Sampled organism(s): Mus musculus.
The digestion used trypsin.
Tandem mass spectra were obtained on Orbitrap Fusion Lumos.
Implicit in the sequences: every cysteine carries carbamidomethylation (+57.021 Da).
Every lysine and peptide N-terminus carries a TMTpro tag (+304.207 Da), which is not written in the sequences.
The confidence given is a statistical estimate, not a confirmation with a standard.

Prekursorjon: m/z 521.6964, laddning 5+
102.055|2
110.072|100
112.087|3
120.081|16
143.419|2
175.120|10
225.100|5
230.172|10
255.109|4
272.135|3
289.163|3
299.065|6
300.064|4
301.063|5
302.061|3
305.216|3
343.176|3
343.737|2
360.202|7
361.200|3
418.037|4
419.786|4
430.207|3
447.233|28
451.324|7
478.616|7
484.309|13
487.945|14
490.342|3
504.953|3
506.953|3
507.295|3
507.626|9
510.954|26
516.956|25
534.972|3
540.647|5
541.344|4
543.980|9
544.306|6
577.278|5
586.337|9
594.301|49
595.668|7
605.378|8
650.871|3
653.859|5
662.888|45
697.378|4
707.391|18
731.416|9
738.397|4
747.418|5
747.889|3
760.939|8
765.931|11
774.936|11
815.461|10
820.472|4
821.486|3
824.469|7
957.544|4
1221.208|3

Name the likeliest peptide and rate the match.
KTELEDHSVHLLFSANR
P(correct): 99%

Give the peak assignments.
| m/z | ion |
|---|---|
| 175.120 | y1 |
| 289.163 | y2 |
| 360.202 | y3 |
| 447.233 | y4 |
| 594.301 | y5 |
| 707.391 | y6 |
| 820.472 | y7 |
| 419.786 | b2(2+) |
| 484.309 | b3(2+) |
| 605.378 | b5(2+) |
| 662.888 | b6(2+) |
| 731.416 | b7(2+) |
| 487.945 | b7(3+) |
| 774.936 | b8(2+) |
| 516.956 | b8(3+) |
| 824.469 | b9(2+) |
| 595.668 | b10(3+) |
| 272.135 | y2-NH3 |
| 343.176 | y3-NH3 |
| 430.207 | y4-NH3 |
| 577.278 | y5-NH3 |
| 765.931 | b8-H2O(2+) |
| 815.461 | b9-H2O(2+) |
| 225.100 | int. HS |
| 102.055 | immonium E |
| 110.072 | immonium H |
| 112.087 | immonium R-NH3 |
| 120.081 | immonium F |
| 305.216 | whole tag |

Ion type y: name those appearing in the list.
y1, y2, y3, y4, y5, y6 and y7.

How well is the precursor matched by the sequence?
m/z (calc) = 521.6936; error = +5.3 ppm.